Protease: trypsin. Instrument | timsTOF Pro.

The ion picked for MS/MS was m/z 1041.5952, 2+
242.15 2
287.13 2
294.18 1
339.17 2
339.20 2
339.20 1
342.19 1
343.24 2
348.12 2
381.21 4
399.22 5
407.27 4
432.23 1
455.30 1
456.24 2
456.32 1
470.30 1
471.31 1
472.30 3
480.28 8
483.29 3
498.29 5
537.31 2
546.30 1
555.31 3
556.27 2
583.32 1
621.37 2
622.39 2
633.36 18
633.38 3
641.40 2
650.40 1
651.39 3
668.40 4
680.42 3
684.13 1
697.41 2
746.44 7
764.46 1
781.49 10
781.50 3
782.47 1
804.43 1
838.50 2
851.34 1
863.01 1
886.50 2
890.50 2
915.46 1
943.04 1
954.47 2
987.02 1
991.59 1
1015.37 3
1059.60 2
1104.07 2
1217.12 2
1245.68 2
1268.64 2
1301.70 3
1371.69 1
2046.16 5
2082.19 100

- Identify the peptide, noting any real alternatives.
  #1 TPISVGLLGNAAELLPELFK 0.99

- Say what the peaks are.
  294.18 y2, 381.21 b4-H2O, 399.22 b4, 407.27 y3, 470.30 a5, 480.28 b5-H2O, 498.29 b5, 537.31 b6-H2O, 555.31 b6, 633.36 y5, 650.40 b7-H2O, 668.40 b7, 746.44 y6, 764.46 y14^2, 781.49 b8, 838.50 b9, 1059.60 y9, 1301.70 y12, 2082.19 parent

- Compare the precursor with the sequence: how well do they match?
  We calculate m/z 1041.5959, so the error is -0.7 ppm.

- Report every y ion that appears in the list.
  y2, y3, y5, y6, y9, y12 and y14.

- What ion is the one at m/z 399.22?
  Ion b4 is the peak at m/z 399.22: the first 4 residues (TPIS), charge 1+.